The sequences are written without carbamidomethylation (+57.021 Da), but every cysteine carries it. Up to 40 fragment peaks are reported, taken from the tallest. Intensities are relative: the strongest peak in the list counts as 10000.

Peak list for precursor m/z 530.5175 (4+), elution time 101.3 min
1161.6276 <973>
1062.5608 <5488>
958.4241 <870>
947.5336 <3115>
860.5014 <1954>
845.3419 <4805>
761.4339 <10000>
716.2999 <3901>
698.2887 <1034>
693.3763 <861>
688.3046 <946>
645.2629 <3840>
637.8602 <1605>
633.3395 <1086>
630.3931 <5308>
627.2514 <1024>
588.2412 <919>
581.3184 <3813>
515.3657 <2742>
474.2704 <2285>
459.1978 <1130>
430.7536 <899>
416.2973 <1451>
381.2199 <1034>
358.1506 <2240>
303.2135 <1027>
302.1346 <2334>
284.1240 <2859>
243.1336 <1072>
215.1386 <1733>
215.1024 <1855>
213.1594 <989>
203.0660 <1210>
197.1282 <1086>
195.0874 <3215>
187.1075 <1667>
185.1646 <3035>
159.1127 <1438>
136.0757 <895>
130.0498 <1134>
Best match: GHYTEGAELVDSVMDVIRK
Estimated confidence: 98%
Modified residues: none | Formula: C91H147N25O31S | Calculated mass: 2118.0416 Da | Error: -0.3 ppm | Bond coverage: 16 of 18 | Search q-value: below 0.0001 | Neutral mass: 2118.041 Da
Matched peaks: y2 (303.2135); y3 (416.2973); y4 (515.3657); y5 (630.3931); y6 (761.4339); y6²⁺ (381.2199); y7 (860.5014); y7²⁺ (430.7536); y8 (947.5336); y8²⁺ (474.2704); y9 (1062.5608); y10 (1161.6276); y10²⁺ (581.3184); y11²⁺ (637.8602); b2 (195.0874); b3 (358.1506); b4 (459.1978); b5 (588.2412); b6 (645.2629); b7 (716.2999); b8 (845.3419); b9 (958.4241); y12-H2O²⁺ (693.3763); b6-H2O (627.2514); b7-H2O (698.2887); a7 (688.3046); SV-CO internal (159.1127); LV-CO internal (185.1646); SV internal (187.1075); DS internal (203.0660); LV internal (213.1594); VD internal (215.1024); EL-CO internal (215.1386); EL internal (243.1336); VDS-H2O internal (284.1240); VDS internal (302.1346); imm Y (136.0757)

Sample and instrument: Species of origin: Trichoplusia ni. Experimental condition: strain: High Five cells; material: purified recombinant human UBR4/KCMF1/CALM1 complex with copurified insect proteins; extract: HisTrap affinity and size-exclusion purification. Cleavage enzyme: trypsin. Acquisition details: instrument Orbitrap Exploris 480, fragmentation HCD.